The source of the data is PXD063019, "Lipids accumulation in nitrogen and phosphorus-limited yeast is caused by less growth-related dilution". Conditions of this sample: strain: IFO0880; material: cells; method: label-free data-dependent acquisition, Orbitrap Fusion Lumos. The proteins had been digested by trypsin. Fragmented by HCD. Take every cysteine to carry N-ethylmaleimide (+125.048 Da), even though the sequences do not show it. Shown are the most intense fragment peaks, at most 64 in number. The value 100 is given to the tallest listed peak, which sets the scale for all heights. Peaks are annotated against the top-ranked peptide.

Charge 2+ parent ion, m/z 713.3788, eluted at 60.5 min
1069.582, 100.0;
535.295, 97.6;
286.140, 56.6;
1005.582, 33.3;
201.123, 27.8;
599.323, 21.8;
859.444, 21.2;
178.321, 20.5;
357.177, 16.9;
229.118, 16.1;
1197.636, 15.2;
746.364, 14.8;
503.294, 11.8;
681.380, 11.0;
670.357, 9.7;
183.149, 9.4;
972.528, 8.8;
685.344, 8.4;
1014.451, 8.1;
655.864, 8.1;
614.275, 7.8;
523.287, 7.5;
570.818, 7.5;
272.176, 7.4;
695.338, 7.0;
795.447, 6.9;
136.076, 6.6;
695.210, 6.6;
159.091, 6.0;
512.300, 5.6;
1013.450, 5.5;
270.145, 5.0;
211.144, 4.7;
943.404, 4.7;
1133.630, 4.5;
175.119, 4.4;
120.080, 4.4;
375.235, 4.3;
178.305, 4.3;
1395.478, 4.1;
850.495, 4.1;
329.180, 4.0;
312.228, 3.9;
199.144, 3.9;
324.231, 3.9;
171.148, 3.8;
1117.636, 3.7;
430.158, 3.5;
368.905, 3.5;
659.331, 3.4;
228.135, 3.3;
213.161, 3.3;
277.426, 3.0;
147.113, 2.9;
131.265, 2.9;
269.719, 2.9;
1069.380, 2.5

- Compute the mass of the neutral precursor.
  1424.743 Da. Working: subtract the proton mass 1.00728 from the m/z, then multiply by 2.

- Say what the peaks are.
    175.119 y1 +R
  375.235 y3 +SI
  659.331 y5 +M(+15.99)H
  746.364 y6 +S
  859.444 y7 +L
  972.528 y8 +I
  1069.582 y9 +P
  535.295 y9++
  570.818 y10++ +A
  1197.636 y11 +G
  599.323 y11++
  655.864 y12++ +I
  229.118 b2 +DI
  286.140 b3 +G
  357.177 b4 +A
  795.447 y7-CH4SO
  1005.582 y9-CH4SO
  503.294 y9-CH4SO++
  201.123 a2
  329.180 a4
  681.380 parent-CH4SO++
  183.149 internal-PI-CO
  211.144 internal-PI

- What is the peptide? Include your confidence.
  #1 DIGAPILSM(+15.99)HSIR (confidence 98%)

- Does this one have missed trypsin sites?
  It has none.

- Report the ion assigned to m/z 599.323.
  The signal at m/z 599.323 corresponds to y11++, namely the last 11 residues (GAPILSMHSIR), charge 2+.

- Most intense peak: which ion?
  Peak m/z 1069.582 -> y9: the last 9 residues (PILSMHSIR), charge 1+.